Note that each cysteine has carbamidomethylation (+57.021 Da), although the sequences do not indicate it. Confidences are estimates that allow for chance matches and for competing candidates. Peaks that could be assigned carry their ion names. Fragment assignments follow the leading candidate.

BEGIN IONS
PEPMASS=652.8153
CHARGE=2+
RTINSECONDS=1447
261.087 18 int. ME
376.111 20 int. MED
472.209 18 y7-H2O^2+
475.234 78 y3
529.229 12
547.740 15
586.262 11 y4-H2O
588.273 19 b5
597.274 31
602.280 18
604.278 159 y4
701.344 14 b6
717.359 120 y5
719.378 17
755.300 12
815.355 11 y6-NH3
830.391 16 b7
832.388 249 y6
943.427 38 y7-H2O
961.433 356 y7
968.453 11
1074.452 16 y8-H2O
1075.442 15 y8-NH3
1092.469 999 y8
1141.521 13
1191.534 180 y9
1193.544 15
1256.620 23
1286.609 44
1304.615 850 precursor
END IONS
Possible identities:
1. LVMEDIEHYR: near certain, 99%
Modified residues: none
Calculated mass: 1303.6231 Da
Precursor mass error: -5.4 ppm
Intensity explained: 94%
Bonds covered: 7 of 9
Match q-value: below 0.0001
Protein: Septin-type G domain-containing protein (PDIGIT_LOCUS3122, A0A9W4U9E9)
Protein positions: 181-190
Organism: Periconia digitata
Precursor neutral mass: 1303.616 Da
Order not fixed by the main ion series: H8-R10

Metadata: Sampled organism(s): Periconia digitata. Sample details: strain: Y3 (CNCM I-4278); material: mycelium. The proteins underwent trypsin digestion. Run on timsTOF Pro.